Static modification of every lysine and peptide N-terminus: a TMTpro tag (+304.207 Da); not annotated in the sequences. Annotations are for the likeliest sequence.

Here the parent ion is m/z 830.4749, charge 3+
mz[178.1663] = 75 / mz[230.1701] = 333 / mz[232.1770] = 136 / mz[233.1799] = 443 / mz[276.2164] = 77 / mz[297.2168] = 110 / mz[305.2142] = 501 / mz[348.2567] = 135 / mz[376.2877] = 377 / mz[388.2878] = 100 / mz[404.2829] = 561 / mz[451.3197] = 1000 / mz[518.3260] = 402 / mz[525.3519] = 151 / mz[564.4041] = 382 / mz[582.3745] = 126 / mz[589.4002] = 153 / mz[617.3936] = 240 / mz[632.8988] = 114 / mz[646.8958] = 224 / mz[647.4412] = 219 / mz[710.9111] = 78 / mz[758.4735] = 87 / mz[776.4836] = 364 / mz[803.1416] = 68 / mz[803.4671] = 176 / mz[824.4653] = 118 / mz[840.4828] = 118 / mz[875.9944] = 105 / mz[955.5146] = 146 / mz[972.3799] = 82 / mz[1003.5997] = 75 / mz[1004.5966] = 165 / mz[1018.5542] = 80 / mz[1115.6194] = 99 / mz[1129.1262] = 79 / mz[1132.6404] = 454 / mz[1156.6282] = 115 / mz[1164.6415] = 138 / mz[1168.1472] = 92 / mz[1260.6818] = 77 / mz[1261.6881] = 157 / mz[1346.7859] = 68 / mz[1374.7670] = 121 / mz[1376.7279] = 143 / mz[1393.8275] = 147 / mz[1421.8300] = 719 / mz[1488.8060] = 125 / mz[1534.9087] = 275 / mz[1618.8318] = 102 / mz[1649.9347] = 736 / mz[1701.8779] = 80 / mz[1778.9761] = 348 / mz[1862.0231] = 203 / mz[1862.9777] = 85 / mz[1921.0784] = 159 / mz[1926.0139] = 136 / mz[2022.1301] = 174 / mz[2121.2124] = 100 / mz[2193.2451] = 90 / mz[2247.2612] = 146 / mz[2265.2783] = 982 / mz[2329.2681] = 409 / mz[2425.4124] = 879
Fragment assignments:
ion	m/z
y1	451.3197
y2	564.4041
y4	840.4828
y5	955.5146
b1	404.2829
b2	518.3260
b3	617.3936
b4^2	525.3519
b5^2	582.3745
b6^2	646.8958
b7	1421.8300
b8	1534.9087
b9	1649.9347
b10	1778.9761
b11	1926.0139
y3-64	647.4412
y4-64	776.4836
y6-64	1004.5966
y9-64	1376.7279
y12-64	2022.1301
b11-64	1862.0231
a1	376.2877
a3	589.4002
a7	1393.8275
precursor-18^3	824.4653
whole tag	305.2142
Call: VNVKNEEIDEM[+15.9949]IK
Confidence: firm
Modified residues: oxidation on M11
Molecular formula: C90[13C]21H188N20[15N]6O34S
Precursor error: +0.0 ppm
Intensity explained: 54%
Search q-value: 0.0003
Measured neutral mass: 2488.403 Da

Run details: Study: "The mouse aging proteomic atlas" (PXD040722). Taxon: Mus musculus. The sample: strain: C57BL/6J; genotype: wild type; mixed in run: ages 6, 15, 24 and 30 months. Proteolytic enzyme: trypsin. The spectra were recorded on Orbitrap Fusion Lumos.